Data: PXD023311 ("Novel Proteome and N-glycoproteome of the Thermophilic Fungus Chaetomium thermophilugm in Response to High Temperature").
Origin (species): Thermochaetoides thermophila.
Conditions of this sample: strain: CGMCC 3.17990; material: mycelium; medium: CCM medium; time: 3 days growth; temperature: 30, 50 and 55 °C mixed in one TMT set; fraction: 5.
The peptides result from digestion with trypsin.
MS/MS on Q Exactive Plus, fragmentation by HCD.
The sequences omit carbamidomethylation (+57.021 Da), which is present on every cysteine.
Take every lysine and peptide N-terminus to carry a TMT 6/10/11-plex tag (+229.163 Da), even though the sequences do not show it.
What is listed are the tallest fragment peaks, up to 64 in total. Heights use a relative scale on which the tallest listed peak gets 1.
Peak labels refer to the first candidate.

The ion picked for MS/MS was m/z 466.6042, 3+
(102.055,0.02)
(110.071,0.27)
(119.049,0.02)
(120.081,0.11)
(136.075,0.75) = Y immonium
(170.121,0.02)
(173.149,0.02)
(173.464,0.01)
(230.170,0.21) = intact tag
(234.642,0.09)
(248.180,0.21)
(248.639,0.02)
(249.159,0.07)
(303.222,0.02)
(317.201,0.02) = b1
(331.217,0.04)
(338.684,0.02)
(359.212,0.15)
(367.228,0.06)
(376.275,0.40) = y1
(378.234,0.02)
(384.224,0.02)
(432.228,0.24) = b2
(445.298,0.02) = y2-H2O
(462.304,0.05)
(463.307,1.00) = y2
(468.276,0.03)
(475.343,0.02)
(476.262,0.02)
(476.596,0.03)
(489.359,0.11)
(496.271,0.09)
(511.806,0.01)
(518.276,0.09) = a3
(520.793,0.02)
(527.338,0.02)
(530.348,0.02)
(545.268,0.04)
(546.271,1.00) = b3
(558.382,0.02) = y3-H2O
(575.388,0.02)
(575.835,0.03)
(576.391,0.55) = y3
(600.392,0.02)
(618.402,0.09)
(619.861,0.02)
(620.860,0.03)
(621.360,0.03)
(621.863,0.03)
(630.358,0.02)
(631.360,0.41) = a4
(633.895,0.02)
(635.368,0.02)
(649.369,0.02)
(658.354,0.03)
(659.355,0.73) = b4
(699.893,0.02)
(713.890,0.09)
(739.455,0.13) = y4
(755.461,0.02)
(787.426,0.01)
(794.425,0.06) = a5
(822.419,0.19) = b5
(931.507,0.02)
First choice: SDNIYISK [firm, 99%]
Modified residues: only the fixed ones | Elemental formula: C57[13C]8H106N12[15N]2O19 | Theoretical neutral mass: 1396.7968 Da | Precursor mass error: -4.3 ppm | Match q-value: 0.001 | Protein match: Rab GDP dissociation inhibitor (CTHT_0029670, G0S8F2) | Location: 417-424 | Order taken from the database: none